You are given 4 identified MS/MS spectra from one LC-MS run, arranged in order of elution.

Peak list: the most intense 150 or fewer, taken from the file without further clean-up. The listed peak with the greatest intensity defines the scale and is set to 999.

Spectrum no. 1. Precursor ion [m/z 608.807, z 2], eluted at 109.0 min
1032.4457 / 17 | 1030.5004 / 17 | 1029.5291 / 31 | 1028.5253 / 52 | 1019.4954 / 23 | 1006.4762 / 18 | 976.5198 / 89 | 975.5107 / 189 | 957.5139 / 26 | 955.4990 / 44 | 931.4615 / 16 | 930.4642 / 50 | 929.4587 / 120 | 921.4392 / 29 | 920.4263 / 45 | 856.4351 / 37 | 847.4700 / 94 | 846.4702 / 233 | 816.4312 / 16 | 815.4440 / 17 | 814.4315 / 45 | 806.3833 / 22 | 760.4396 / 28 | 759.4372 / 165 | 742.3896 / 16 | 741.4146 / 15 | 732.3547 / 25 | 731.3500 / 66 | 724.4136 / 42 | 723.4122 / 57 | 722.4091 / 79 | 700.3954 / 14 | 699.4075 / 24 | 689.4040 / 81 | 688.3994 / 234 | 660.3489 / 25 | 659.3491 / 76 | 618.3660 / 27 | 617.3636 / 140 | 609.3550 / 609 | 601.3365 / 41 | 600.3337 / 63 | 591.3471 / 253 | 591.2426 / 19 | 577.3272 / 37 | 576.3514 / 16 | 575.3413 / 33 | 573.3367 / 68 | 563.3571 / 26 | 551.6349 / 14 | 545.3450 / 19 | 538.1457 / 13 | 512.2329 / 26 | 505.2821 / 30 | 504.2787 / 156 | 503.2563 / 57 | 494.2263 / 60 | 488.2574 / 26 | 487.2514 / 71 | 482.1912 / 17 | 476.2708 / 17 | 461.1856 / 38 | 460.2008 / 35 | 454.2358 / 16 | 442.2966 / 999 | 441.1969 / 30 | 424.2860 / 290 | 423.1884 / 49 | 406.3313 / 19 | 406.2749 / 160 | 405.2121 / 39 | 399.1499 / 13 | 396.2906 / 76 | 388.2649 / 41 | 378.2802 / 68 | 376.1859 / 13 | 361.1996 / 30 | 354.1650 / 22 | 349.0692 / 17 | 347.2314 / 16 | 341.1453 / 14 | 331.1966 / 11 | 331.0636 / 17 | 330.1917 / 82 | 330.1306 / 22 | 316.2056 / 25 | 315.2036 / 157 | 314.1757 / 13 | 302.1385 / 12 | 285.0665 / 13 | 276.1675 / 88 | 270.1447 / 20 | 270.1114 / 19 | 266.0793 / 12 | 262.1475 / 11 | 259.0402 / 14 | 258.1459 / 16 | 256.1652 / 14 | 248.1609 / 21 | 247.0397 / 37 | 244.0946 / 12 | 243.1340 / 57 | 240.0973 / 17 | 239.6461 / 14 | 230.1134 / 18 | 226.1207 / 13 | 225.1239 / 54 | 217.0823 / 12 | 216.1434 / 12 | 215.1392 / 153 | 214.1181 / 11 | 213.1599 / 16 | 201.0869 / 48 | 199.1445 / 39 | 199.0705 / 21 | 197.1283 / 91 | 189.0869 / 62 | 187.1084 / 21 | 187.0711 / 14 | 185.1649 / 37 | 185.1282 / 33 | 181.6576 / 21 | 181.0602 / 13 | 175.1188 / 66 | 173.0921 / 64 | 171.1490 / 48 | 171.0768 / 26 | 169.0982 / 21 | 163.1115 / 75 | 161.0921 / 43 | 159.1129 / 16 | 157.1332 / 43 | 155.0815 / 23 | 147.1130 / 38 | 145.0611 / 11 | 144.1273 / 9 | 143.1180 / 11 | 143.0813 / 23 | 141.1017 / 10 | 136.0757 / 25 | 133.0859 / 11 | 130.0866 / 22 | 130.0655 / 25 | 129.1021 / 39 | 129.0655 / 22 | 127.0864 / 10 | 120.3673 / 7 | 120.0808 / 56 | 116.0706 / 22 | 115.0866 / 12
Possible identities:
  TSVDDVLGDPAK (90%)
Chemical formula: C51H85N13O21; Calculated monoisotopic mass: 1215.5983 Da
Fragment ions: y1 at 147.1130; y3 at 315.2036; y5 at 487.2514; y6 at 600.3337; y7 at 699.4075; y8 at 814.4315; y9 at 929.4587; y10 at 1028.5253; b2 at 189.0869; y1-H2O at 129.1021; y1-NH3 at 130.0866; b2-H2O at 171.0768; b3-H2O at 270.1447; a2 at 161.0921; y3 iso1 at 316.2056; y5 iso1 at 488.2574; y6 iso1 at 601.3365; y9 iso1 at 930.4642; y9 iso2 at 931.4615; y10 iso1 at 1029.5291
Probably mixed in: ELESAAIVETR (2+, m/z 609.32): y1 at 175.1188; b2 at 243.1340; y2 at 276.1675; y3 at 405.2121; y4 at 504.2787; y5 at 617.3636; y6 at 688.3994; y7 at 759.4372; y8 at 846.4702; y9 at 975.5107

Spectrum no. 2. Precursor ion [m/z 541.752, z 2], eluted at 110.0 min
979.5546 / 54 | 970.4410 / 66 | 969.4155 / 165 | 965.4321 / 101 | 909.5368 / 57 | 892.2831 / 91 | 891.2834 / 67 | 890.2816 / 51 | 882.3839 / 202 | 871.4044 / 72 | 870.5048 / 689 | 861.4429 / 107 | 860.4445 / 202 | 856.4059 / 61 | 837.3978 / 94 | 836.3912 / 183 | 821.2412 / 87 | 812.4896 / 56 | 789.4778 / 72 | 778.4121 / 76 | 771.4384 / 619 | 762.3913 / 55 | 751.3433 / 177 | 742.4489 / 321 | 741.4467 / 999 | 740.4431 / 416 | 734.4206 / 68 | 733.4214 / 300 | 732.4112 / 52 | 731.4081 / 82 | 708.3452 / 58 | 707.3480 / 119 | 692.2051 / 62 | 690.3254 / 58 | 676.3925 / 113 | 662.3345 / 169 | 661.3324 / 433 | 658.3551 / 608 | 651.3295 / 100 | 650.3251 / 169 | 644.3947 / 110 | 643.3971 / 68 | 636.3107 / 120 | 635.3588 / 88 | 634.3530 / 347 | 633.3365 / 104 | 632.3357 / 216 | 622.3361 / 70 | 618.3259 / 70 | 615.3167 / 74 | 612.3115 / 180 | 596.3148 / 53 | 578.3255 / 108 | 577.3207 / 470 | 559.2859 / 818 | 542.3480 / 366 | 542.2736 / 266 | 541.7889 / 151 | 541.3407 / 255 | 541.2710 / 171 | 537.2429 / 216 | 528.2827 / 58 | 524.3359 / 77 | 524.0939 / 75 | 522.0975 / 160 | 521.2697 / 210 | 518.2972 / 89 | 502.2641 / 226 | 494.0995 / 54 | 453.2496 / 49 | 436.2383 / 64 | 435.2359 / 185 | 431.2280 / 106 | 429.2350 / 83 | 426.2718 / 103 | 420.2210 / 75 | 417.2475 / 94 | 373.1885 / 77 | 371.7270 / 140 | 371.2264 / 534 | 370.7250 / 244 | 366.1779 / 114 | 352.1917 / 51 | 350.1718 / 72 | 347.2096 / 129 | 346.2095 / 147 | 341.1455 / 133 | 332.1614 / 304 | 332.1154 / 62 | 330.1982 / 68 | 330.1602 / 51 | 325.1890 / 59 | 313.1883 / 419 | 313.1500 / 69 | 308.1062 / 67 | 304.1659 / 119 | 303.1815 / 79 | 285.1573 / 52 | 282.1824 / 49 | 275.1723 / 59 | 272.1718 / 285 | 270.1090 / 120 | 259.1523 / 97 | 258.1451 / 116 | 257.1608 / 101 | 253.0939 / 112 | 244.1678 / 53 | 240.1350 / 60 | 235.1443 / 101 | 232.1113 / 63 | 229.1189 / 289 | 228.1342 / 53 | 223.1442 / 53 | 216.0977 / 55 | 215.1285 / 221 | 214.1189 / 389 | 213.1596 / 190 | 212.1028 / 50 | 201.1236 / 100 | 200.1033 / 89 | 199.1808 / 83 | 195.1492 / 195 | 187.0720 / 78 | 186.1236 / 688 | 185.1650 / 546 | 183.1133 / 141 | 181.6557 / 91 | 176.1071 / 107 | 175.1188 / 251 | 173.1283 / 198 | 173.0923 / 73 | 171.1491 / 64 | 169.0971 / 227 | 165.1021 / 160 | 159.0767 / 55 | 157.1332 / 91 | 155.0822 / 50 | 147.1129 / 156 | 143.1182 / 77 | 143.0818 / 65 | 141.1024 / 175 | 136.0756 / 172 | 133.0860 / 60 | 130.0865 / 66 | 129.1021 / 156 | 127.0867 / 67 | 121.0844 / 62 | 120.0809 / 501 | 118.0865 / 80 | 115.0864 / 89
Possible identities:
  LSMDSAAMTR (90%)
Chemical formula: C42H75N13O16S2; Calculated monoisotopic mass: 1081.4896 Da
Fragment ions: y1 at 175.1188; y6 at 636.3107; y7 at 751.3433; y8 at 882.3839; y9 at 969.4155; b2 at 201.1236; b3 at 332.1614; b2-H2O at 183.1133; a2 at 173.1283; a3 at 304.1659
Probably mixed in: NVVLVGPSGGGK (2+, m/z 542.31): y1 at 147.1129; b2 at 214.1189; b3 at 313.1883; b4 at 426.2718; y6 at 502.2641; y7 at 559.2859; y8 at 658.3551; y9 at 771.4384; y10 at 870.5048

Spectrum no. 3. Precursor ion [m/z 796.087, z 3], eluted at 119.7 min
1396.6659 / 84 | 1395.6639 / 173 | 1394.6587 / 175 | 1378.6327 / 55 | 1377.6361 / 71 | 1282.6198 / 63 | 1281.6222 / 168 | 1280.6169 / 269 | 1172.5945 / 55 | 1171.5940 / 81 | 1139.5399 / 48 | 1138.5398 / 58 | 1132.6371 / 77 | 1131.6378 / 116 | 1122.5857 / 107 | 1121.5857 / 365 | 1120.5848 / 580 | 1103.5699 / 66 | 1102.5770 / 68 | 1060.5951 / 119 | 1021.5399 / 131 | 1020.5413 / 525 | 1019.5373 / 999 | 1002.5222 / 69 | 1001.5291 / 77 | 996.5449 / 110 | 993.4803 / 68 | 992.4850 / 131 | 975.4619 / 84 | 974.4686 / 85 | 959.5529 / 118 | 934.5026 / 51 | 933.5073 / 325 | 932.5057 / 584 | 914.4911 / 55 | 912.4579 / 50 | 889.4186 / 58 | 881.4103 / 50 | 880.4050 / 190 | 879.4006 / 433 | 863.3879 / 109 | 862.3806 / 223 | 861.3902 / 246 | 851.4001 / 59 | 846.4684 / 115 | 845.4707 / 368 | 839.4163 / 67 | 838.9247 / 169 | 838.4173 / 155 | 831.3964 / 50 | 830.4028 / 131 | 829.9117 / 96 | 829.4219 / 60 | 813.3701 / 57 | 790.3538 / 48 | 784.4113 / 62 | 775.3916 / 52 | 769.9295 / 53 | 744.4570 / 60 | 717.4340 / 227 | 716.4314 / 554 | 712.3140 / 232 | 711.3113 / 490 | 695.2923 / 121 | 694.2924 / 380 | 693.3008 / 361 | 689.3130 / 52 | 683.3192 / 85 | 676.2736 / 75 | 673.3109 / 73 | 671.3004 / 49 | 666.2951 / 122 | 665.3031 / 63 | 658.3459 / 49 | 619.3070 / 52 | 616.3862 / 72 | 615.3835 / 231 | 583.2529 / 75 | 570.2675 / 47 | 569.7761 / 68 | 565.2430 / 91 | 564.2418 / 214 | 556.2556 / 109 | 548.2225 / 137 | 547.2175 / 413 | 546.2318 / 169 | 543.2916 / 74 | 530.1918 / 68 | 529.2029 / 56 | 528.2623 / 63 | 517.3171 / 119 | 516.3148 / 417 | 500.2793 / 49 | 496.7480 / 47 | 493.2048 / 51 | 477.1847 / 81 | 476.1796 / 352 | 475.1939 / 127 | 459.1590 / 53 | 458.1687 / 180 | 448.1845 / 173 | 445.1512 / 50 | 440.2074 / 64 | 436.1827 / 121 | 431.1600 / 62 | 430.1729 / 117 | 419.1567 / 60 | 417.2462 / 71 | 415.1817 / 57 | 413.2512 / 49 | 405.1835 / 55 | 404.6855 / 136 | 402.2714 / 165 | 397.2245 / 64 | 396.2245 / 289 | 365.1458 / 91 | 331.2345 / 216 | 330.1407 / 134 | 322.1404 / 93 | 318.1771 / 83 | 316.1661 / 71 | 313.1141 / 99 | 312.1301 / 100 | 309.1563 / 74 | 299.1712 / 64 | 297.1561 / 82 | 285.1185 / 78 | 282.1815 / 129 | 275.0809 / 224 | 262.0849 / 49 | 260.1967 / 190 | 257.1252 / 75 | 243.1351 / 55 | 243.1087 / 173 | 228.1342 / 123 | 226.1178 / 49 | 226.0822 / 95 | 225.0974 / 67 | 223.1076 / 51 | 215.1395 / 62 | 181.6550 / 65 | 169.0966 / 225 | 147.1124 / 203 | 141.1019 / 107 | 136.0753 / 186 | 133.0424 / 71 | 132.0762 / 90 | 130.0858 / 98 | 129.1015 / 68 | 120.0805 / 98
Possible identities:
  LEGDISNTPQTVATGSATLLVGNK (90%)
Chemical formula: C101H172N28O38; Calculated monoisotopic mass: 2385.2387 Da
Fragment ions: y1 at 147.1124; y3 at 318.1771; y4 at 417.2462; y7 at 744.4570; y10 at 959.5529; y11 at 1060.5951; y12 at 1131.6378; b2 at 243.1351; b4 at 415.1817; b5 at 528.2623; y1-H2O at 129.1015; y1-NH3 at 130.0858; y16-H2O++ at 769.9295; b8-NH3 at 813.3701; b11-H2O at 1138.5398; a2 at 215.1395; y12 iso1 at 1132.6371; b11-H2O iso1 at 1139.5399
Probably mixed in: QNSYAFPAINC[Carbamidomethyl]TSSETVNAAIK (3+, m/z 796.05): b2 at 243.1087; y2 at 260.1967; b3 at 330.1407; y3 at 331.2345; y4 at 402.2714; b4 at 493.2048; y5 at 516.3148; b5 at 564.2418; y6 at 615.3835; b6 at 711.3113; y7 at 716.4314; y8 at 845.4707; b8 at 879.4006; y9 at 932.5057; b9 at 992.4850; y10 at 1019.5373; y11 at 1120.5848; y12 at 1280.6169; y13 at 1394.6587

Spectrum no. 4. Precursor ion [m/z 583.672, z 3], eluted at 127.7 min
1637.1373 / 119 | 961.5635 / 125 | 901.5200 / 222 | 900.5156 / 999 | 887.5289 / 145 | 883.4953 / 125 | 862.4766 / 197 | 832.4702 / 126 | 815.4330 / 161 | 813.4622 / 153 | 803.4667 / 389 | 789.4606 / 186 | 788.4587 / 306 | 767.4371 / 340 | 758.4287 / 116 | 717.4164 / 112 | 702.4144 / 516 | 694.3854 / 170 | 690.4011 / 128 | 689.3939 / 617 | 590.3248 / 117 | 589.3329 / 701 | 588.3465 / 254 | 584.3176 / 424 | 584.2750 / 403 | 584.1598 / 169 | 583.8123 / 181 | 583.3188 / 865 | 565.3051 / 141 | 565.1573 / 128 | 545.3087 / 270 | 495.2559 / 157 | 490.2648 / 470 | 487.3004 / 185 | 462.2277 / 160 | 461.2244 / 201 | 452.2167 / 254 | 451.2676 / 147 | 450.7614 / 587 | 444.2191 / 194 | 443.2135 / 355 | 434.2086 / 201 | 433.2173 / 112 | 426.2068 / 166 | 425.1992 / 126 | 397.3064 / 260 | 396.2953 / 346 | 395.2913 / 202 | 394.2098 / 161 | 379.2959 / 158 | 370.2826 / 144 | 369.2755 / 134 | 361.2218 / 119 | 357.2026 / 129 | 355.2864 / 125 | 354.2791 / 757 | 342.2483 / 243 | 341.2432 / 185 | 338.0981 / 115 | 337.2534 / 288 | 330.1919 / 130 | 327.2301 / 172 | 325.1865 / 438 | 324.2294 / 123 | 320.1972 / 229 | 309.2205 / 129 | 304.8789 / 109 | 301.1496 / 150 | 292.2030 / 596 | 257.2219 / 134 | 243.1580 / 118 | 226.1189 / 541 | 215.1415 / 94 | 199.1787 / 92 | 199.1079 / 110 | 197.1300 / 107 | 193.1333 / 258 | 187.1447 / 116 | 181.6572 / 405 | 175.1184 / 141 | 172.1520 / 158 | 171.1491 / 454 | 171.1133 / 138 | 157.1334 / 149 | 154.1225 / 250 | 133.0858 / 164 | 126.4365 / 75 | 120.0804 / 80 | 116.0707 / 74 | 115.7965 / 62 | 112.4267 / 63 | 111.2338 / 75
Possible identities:
  LGVGAGAPAPAVVTTIAQR (90%)
Chemical formula: C77H133N23O23; Calculated monoisotopic mass: 1747.9945 Da
Fragment ions: y1 at 175.1184; y4 at 487.3004; y5 at 588.3465; y6 at 689.3939; y7 at 788.4587; y8 at 887.5289; b2 at 171.1133; b9 at 694.3854; b11 at 862.4766; y6 iso1 at 690.4011; y7 iso1 at 789.4606

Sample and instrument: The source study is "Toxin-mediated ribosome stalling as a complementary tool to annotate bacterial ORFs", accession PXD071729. Sample origin: Mycobacterium tuberculosis H37Rv. Digestion protease: trypsin. The mass spectrometer was Orbitrap Eclipse.